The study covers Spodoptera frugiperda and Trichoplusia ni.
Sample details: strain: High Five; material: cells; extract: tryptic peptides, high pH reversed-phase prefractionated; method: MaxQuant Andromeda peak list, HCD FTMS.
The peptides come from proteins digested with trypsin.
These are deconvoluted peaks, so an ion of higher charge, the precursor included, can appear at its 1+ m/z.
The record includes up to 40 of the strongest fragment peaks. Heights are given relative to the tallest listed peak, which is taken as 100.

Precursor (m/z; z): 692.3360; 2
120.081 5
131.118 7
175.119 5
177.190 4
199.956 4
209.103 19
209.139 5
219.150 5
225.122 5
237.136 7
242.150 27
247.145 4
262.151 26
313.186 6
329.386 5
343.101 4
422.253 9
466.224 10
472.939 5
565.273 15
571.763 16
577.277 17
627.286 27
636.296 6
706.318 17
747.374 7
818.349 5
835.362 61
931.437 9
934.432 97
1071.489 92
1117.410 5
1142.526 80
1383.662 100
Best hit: LQAHVEEWESR (prob. 99%)
Molecular formula: C60H90N18O20 | Precursor mass error: -0.3 ppm | Intensity explained: 85% | Bonds covered: 8 of 10 | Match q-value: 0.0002 | Protein match: [histone H3]-trimethyl-L-lysine(4) demethylase (LOC113495873, A0A7E5VQQ5) | Observed mass: 1382.657 Da | Stretches of unproven order: L1-Q2, W8-E9
Ion assignments:
120.081 5 = unknown
131.118 7 = unknown
175.119 5 = y1
177.190 4 = unknown
199.956 4 = unknown
209.103 19 = int. AH
209.139 5 = int. HV-28
219.150 5 = unknown
225.122 5 = b2-17
237.136 7 = int. HV
242.150 27 = b2
247.145 4 = unknown
262.151 26 = y2
313.186 6 = b3
329.386 5 = unknown
343.101 4 = unknown
422.253 9 = unknown
466.224 10 = unknown
472.939 5 = unknown
565.273 15 = unknown
571.763 16 = y9^2
577.277 17 = y4
627.286 27 = y10-17^2
636.296 6 = unknown
706.318 17 = y5
747.374 7 = unknown
818.349 5 = unknown
835.362 61 = y6
931.437 9 = unknown
934.432 97 = y7
1071.489 92 = y8
1117.410 5 = unknown
1142.526 80 = y9
1383.662 100 = prec